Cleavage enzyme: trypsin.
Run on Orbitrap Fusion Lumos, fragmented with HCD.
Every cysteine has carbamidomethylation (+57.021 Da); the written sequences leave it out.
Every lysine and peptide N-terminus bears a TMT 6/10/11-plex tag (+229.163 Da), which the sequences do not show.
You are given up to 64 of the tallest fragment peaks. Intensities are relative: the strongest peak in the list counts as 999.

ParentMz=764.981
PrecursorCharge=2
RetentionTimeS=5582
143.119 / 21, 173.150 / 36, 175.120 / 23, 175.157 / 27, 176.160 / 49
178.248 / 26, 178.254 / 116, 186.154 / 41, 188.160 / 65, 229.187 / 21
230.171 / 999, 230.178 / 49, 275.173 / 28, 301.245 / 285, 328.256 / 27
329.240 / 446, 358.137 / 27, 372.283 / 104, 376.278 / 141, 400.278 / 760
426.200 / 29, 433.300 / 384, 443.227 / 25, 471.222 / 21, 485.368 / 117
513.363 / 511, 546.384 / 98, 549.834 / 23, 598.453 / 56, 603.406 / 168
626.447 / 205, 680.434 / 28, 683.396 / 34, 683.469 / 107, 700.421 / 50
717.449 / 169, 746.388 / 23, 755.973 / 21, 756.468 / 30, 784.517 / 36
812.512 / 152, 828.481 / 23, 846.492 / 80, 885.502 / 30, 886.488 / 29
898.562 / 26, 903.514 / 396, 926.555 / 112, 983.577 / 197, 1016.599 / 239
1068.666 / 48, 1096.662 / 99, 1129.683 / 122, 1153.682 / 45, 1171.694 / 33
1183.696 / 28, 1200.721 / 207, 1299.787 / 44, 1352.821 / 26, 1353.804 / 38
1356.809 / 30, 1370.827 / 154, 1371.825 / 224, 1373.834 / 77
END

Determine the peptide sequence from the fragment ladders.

The precursor sits at m/z 764.981 with charge 2+, so the neutral mass is 1527.947 Da.

y ladder as read from the C-terminus, with water plus a proton (19.018) as the base:
y1 376.278: +357.260 = K(+229.16)
y2 433.300: +57.022 = G
y3 546.384: +113.084 = L/I
y4 603.406: +57.022 = G
y5 717.449: +114.043 = N
y6 846.492: +129.043 = E
y7 903.514: +57.022 = G
y8 1016.599: +113.085 = L/I
y9 1129.683: +113.084 = L/I
y10 1200.721: +71.038 = A
From the last y ion to the intact peptide (MH+): 328.23 = V with the terminal +229.16

b ladder as read from the N-terminus, with a proton (1.007) as the base:
b1 329.240: +328.233 = V with the terminal +229.16
b2 400.278: +71.038 = A
b3 513.363: +113.085 = L/I
b4 626.447: +113.084 = L/I
b5 683.469: +57.022 = G
b6 812.512: +129.043 = E
b7 926.555: +114.043 = N
b8 983.577: +57.022 = G
b9 1096.662: +113.085 = L/I
b10 1153.682: +57.020 = G
Mass difference, last b ion to MH+ minus H2O: 357.26 = K(+229.16)

The peptide assignment is VALLGENGIGK, for which the calculated mass is 1527.939 Da. The masses do not tell L from I, so that choice is not read from the ladders.

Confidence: secure
Peak assignments: tag ion at 230.171; a1 at 301.245; b1 at 329.240; internal-GENG at 358.137; a2 at 372.283; y1 at 376.278; b2 at 400.278; y2 at 433.300; a3 at 485.368; b3 at 513.363; y3 at 546.384; a4 at 598.453; y4 at 603.406; b4 at 626.447; b5 at 683.469; y5-NH3 at 700.421; y5 at 717.449; precursor-H2O^2 at 755.973; precursor-NH3^2 at 756.468; a6 at 784.517; b6 at 812.512; y6-H2O at 828.481; y6 at 846.492; y7-H2O at 885.502; y7-NH3 at 886.488; a7 at 898.562; y7 at 903.514; b7 at 926.555; b8 at 983.577; y8 at 1016.599; a9 at 1068.666; b9 at 1096.662; y9 at 1129.683; b10 at 1153.682; y10-NH3 at 1183.696; y10 at 1200.721